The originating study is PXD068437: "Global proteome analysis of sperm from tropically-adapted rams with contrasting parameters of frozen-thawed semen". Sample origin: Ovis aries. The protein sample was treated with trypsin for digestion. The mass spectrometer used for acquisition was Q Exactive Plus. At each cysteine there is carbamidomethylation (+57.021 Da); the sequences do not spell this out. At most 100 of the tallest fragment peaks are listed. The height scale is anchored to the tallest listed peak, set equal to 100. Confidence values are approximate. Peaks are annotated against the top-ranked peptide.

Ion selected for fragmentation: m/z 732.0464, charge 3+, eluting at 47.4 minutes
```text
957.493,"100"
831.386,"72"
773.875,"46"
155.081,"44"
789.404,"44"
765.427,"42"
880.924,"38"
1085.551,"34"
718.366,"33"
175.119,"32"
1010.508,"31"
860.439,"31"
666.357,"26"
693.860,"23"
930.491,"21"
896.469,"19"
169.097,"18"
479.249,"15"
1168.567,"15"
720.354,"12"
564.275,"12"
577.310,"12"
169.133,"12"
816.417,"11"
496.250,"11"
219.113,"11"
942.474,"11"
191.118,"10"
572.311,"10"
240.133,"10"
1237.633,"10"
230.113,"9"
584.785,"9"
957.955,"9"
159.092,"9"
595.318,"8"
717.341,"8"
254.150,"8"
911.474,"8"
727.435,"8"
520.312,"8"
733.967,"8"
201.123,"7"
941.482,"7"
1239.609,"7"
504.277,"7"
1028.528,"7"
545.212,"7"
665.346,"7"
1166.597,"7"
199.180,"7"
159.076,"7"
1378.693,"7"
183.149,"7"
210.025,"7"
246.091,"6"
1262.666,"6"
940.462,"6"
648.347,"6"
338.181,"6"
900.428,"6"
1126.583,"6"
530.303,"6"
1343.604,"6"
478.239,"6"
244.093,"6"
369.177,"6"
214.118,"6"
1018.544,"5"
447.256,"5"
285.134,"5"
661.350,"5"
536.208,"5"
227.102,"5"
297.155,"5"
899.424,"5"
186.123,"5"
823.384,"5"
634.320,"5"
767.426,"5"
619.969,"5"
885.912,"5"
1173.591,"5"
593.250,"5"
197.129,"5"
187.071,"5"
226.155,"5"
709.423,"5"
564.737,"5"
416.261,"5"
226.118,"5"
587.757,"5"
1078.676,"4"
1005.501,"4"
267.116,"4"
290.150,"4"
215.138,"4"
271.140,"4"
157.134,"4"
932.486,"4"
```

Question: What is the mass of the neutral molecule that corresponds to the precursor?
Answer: Taking the proton mass 1.00728 off the m/z and then multiplying by 3 gives 2193.117 Da.

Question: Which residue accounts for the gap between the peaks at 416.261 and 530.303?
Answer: With a residue mass of 114.043, asparagine (N) matches the gap of 114.042.

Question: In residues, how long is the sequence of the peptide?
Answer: Peptide length = 23 residues.

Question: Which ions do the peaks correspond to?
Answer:
m/z 169.097: int. AP
m/z 175.119: y(1)
m/z 186.123: int. NV-CO
m/z 201.123: int. TV
m/z 214.118: int. NV
m/z 226.118: int. GAP
m/z 240.133: b(3)-H2O
m/z 246.091: int. MN
m/z 271.140: int. NVG
m/z 297.155: int. GAPA
m/z 338.181: int. HTV
m/z 416.261: y(4)
m/z 478.239: b(5)-H2O
m/z 479.249: y(10)++
m/z 496.250: b(5)
m/z 530.303: y(5)
m/z 577.310: b(6)-H2O
m/z 595.318: b(6)
m/z 648.347: b(7)-H2O
m/z 661.350: y(6)
m/z 666.357: b(7)
m/z 718.366: y(7)
m/z 765.427: b(8)
m/z 789.404: y(8)
m/z 860.439: y(9)
m/z 880.924: b(19)-H2O++
m/z 896.469: b(9)
m/z 940.462: y(10)-NH3
m/z 957.493: y(10)
m/z 1010.508: b(10)
m/z 1028.528: y(11)
m/z 1085.551: y(12)
m/z 1166.597: b(12)
m/z 1237.633: b(13)

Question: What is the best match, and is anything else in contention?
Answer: SGLHTVAVMNVGAPAAGMNAAVR (confident)

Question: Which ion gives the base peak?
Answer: For m/z 957.493, the assignment is y(10): the last 10 residues (PAAGMNAAVR), charge 1+.

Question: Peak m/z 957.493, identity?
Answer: Identity of m/z 957.493: y(10) - the last 10 residues (PAAGMNAAVR), charge 1+.

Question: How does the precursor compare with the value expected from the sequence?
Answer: The error is +1.2 ppm, given a calculated m/z of 732.0455.

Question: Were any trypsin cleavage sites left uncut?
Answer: No.